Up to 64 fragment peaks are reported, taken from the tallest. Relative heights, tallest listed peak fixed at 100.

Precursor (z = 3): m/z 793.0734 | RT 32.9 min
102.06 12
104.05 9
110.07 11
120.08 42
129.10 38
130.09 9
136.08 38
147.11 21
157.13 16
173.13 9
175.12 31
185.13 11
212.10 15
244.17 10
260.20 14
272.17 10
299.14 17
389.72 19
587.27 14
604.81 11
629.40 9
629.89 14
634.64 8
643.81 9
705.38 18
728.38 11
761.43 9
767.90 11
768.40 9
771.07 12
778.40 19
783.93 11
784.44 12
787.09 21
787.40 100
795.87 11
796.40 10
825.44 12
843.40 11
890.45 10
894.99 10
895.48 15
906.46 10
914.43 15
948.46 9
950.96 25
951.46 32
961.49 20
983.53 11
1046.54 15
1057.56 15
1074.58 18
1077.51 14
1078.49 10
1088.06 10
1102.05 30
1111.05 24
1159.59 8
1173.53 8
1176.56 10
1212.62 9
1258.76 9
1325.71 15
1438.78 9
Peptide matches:
  REAQTQEAMQLLAEGRNLYR (confidence 90%)
Elemental formula: C99H165N33O33S
Calculated mass: 2376.1968 Da
Share of listed intensity explained: 37%
From protein: Type II and III secretion system protein (Amuc_1098, B2UR39)
Fragment annotation: {"immonium E": 102.06, "immonium M": 104.05, "immonium Y": 136.08, "y1": 175.12, "y6^2": 389.72, "b10^2": 587.27, "b11^2": 643.81, "prec-17^3": 787.40, "b7": 843.40, "y7-17": 890.45, "b8": 914.43, "y8-17": 961.49, "y18^2": 1046.54, "y9-17": 1074.58, "b19^2": 1102.05, "y19^2": 1111.05, "b10": 1173.53}

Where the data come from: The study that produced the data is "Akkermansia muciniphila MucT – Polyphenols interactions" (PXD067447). The sample was obtained from Akkermansia muciniphila ATCC BAA-835. Recorded for this sample: strain: MucT (ATCC BAA-835); material: cells; medium: basal medium; treatment: vehicle control; time: 12 h. Digestion of the proteins employed trypsin. MS2 spectra: HCD, acquired on Orbitrap Exploris 480.